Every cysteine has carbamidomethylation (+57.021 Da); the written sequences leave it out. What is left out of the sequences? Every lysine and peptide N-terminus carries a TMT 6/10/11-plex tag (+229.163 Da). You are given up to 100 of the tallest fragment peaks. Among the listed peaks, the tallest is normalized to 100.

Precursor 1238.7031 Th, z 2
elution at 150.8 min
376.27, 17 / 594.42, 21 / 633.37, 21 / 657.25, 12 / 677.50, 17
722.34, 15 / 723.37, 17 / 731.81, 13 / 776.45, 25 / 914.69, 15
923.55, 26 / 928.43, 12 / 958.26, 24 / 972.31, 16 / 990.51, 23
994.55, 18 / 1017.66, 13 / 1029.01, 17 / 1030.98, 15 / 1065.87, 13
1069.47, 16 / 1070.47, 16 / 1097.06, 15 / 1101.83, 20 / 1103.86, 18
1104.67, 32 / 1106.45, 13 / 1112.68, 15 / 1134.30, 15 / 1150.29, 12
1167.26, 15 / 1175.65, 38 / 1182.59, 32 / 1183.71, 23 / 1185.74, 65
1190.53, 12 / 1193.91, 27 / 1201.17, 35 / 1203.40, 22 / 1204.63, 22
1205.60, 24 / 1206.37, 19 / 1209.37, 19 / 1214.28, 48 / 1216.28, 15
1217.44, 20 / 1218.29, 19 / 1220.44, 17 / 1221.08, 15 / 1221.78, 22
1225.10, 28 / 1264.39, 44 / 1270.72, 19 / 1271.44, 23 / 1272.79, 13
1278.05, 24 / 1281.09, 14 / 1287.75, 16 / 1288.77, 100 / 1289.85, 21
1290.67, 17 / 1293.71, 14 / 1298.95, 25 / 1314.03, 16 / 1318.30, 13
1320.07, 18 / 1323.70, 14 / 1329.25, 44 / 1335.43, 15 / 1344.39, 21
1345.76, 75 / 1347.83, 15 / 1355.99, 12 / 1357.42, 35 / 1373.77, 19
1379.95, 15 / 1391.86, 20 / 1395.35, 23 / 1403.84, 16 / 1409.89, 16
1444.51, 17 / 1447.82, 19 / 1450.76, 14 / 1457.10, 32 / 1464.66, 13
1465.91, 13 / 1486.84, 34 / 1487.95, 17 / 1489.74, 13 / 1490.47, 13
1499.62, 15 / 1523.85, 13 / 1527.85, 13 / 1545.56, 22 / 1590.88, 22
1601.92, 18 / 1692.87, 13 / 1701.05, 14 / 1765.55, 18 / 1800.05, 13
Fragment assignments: b4 677.50, b5 776.45, b7 990.51, y10 1185.74, b9 1204.63, y11 1272.79, y12 1373.77, y13 1486.84, y13 iso1 1487.95, y14 1601.92, y15 1701.05, y16 1800.05
Putative IDs:
- VGQYVVDLTSFEQLALPVLR (prob. 0.90)
Mods: only the fixed ones; Precursor mass error: -1.0 ppm; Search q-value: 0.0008; Organism: Homo sapiens; Order not fixed by the main ion series: V1-Y4, F11-R20

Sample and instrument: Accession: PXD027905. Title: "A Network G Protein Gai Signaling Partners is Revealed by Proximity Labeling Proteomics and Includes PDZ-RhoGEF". Organism of origin: Homo sapiens. Proteins were cut into peptides with trypsin. Note that the data were acquired on Orbitrap Fusion with CID fragmentation. The fragment scans are low resolution (about ±0.5 m/z).